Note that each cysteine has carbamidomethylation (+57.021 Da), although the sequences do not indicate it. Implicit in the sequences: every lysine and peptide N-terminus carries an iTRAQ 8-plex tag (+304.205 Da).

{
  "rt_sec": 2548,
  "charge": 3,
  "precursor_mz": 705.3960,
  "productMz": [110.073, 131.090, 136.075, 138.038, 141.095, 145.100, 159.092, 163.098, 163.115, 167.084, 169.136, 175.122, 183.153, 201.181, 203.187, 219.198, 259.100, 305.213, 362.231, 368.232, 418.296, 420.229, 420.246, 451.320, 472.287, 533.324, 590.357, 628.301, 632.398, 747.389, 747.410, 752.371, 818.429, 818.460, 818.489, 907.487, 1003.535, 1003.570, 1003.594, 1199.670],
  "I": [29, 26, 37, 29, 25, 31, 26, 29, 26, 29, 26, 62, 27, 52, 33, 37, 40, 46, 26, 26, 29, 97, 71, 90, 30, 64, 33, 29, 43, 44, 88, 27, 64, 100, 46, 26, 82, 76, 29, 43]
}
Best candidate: DIVDAPPVPSLSFSPLR
Posterior probability: 0.99
Elemental formula: C90[13C]7H156N23[15N]O28; Error: -3.0 ppm; Explained intensity: 37%; Cleavages seen: 9 of 16; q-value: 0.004; Protein's organism: Arachis hypogaea; Neutral mass: 2113.166 Da
Fragment annotation: 175.122: y1, 472.287: y4, 1003.570: y9, 1199.670: y11, 420.246: b1, 533.324: b2, 632.398: b3, 747.410: b4, 818.460: b5, 368.232: y3-NH3, 305.213: whole tag

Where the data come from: Taxon: Arachis hypogaea. Sample conditions: run type: fraction series; material: shell; extract: high-pH reversed-phase peptide fraction; itraq channels: mixed treatment conditions. The enzyme used for digestion was trypsin. The instrument in this experiment was TripleTOF 5600.